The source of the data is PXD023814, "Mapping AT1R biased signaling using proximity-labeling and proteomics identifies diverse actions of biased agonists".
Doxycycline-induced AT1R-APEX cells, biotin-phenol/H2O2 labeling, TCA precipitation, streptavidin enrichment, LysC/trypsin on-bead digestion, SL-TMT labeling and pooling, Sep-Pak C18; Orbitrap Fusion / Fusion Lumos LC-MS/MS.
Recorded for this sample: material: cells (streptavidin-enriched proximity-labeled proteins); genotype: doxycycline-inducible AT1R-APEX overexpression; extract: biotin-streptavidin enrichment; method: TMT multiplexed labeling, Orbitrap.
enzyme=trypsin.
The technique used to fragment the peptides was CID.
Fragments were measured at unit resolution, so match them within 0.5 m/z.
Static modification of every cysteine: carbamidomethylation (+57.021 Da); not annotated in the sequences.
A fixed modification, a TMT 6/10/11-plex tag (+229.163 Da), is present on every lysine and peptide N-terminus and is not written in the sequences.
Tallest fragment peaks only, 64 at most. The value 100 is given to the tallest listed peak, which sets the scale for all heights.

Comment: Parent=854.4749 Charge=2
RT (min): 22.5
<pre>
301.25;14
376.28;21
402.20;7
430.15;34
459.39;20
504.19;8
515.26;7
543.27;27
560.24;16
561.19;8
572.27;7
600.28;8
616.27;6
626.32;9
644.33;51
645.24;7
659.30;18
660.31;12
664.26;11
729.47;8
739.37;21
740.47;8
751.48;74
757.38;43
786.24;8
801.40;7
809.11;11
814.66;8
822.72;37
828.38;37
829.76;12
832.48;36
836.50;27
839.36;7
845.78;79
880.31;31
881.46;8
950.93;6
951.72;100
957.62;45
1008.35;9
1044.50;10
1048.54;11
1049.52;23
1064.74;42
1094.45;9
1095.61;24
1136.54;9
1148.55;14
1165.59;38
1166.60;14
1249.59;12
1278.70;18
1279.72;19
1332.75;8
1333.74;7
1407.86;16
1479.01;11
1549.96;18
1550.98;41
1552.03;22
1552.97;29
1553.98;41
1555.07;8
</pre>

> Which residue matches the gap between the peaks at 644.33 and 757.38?
For a gap of 113.05, the match is leucine or isoleucine (L/I), with residue mass 113.08.

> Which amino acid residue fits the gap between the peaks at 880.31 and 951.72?
Taking the difference yields 71.41, in agreement with alanine (A), residue mass 71.04.

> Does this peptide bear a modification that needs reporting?
No, none to report.

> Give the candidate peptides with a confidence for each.
AELTIAESCQK
Probability correct: 99%
Other possibilities: none close

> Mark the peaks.
301.25 b1 | 376.28 y1 | 402.20 a2 | 430.15 b2 | 504.19 y2 | 515.26 a3 | 543.27 b3 | 616.27 a4 | 626.32 b4-H2O | 644.33 b4 | 645.24 b4 isotope | 664.26 y3 | 729.47 a5 | 739.37 b5-H2O | 740.47 b5-H2O isotope | 751.48 y4 | 757.38 b5 | 828.38 b6 | 845.78 precursor-H2O++ | 880.31 y5 | 881.46 y5 isotope | 951.72 y6 | 957.62 b7 | 1044.50 b8 | 1064.74 y7 | 1148.55 y8-NH3 | 1165.59 y8 | 1166.60 y8 isotope | 1278.70 y9 | 1332.75 b10 | 1333.74 b10 isotope | 1407.86 y10